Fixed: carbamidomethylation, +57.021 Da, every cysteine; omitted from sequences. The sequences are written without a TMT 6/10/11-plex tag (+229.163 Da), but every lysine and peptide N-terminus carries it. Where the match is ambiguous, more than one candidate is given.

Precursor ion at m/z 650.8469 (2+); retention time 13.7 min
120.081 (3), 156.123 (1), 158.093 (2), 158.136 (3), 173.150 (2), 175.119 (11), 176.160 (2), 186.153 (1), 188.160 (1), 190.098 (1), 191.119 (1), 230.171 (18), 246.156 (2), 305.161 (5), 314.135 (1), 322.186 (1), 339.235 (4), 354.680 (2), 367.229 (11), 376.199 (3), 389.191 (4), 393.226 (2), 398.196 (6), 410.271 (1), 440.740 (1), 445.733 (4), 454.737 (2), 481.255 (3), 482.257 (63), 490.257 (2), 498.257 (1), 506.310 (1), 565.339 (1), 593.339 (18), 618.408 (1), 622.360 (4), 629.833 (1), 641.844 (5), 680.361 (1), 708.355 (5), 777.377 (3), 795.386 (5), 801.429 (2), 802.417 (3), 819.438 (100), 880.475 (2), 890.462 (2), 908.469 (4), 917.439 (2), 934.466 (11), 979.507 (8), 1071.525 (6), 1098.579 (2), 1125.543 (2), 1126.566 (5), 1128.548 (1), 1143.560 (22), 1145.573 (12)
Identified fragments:
- y1 +R, 175.119
- y2 +F, 322.186
- y3 +A, 393.226
- y4 +L, 506.310
- y5 +S, 593.339
- y7 +PE, 819.438
- y8 +D, 934.466
- b1 +H, 367.229
- b2 +D, 482.257
- b4 +PE, 708.355
- b4++, 354.680
- b5 +S, 795.386
- b5++, 398.196
- b6 +L, 908.469
- b6++, 454.737
- b7 +A, 979.507
- b7++, 490.257
- b8 +F, 1126.566
- y1-NH3, 158.093
- y2-NH3, 305.161
- y3-NH3, 376.199
- y7-H2O, 801.429
- y7-NH3, 802.417
- y8-NH3, 917.439
- b5-H2O, 777.377
- b5-H2O++, 389.191
- b6-H2O, 890.462
- b6-H2O++, 445.733
- b7-H2O++, 481.255
- a1, 339.235
- a4, 680.361
- a6, 880.475
- a8, 1098.579
- precursor-H2O++, 641.844
- PES internal, 314.135
- PESLA internal, 498.257
- F immonium, 120.081
- whole tag, 230.171
First choice: HDPESLAFR (0.99)
Chemical formula: C55[13C]4H90N15[15N]O17
Mass error: +1.4 ppm
Bonds covered: 7 of 8
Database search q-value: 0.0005
From protein: Fibrocystin-L (CHLRE_07g340450v5, A0A2K3DKH4)
Taxon: Chlamydomonas reinhardtii
Precursor neutral mass: 1299.679 Da

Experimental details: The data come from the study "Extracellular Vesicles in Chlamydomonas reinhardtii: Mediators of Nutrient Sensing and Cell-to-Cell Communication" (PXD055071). Organism: Chlamydomonas reinhardtii. The sample: material: extracellular vesicles from culture medium. The digesting enzyme was trypsin. Precursors were fragmented using HCD; instrument: Orbitrap Fusion.